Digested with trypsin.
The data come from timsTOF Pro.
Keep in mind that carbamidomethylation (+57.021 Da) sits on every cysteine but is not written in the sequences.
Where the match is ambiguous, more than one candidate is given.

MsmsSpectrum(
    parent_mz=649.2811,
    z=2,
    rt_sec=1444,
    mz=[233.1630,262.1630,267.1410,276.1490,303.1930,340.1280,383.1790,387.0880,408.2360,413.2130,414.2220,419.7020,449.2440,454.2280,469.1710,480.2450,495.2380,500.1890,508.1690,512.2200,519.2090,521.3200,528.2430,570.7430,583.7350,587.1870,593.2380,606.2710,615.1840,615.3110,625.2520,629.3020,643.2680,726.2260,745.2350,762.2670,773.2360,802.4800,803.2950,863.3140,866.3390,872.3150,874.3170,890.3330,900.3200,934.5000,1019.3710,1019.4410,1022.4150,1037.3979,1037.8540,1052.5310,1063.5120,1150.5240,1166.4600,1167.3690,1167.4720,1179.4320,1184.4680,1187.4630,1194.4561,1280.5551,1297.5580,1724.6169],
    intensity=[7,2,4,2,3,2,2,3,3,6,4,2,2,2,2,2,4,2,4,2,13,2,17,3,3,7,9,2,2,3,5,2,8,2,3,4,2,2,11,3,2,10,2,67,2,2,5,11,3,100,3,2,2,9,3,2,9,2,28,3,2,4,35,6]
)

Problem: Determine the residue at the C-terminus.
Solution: Residue: lysine (K).

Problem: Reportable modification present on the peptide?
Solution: Negative.

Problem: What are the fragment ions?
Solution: y3 = 413.2130; y4 = 528.2430; y5 = 643.2680; y6 = 803.2950; y7 = 890.3330; y8 = 1037.3979; y8²⁺ = 519.2090; y9 = 1184.4680; b3 = 408.2360; b8 = 1022.4150; y5-H2O = 625.2520; y7-H2O = 872.3150; y8-H2O = 1019.3710; y9-H2O = 1166.4600; y9-H2O²⁺ = 583.7350; a2 = 233.1630; parent = 1297.5580

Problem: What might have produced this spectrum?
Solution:
  IFFSCDDHEK - 99%

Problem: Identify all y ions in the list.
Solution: y3, y4, y5, y6, y7, y8 and y9.

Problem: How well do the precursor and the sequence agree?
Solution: The error is +2.4 ppm relative to the theoretical m/z of 649.2795.

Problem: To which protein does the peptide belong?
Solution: Cof-like hydrolase (SAMN05444388_12112, A0A1M5VXY7), residues 156 to 165 (other genes whose proteins hold it: 1).